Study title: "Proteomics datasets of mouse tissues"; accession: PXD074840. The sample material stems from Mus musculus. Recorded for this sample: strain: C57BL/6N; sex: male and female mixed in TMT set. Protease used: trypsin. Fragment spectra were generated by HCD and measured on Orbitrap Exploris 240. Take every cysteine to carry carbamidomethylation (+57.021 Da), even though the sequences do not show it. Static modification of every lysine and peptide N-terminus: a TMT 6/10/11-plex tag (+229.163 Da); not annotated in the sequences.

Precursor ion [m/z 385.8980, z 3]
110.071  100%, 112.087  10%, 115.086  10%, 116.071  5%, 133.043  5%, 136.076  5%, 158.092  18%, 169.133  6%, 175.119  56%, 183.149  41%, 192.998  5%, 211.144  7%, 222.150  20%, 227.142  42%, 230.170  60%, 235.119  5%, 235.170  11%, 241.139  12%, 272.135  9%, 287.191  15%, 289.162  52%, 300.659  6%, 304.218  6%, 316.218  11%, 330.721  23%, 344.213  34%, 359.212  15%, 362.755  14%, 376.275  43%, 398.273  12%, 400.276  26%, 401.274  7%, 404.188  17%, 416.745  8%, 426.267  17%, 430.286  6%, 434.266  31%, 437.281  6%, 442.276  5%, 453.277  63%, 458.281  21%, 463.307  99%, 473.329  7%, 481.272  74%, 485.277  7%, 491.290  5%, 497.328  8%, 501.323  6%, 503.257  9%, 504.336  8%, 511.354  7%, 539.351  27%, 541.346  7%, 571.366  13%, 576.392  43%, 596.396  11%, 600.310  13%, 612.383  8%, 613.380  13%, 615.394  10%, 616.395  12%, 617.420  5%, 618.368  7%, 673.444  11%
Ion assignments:
- y(1), 175.119
- y(2), 289.162
- y(3), 404.188
- y(4), 503.257
- y(5), 600.310
- y(5)++, 300.659
- b(1), 287.191
- b(2)++, 222.150
- b(6)++, 434.266
- b(7)++, 491.290
- y(1)-NH3, 158.092
- y(2)-NH3, 272.135
- b(2)-NH3, 426.267
- b(3)-NH3, 539.351
- imm(R-NH3), 112.087
- cleaved tag, 230.170
What it could be:
1. GRIPVN(deam)NR (firm)
Modifications: deamidation on N6; Mass error: -0.1 ppm; Bond coverage: 7 of 7; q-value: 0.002; Protein: Dihydrolipoyl dehydrogenase, mitochondrial (Dld, O08749); Position in protein: 335-342; Species: Mus musculus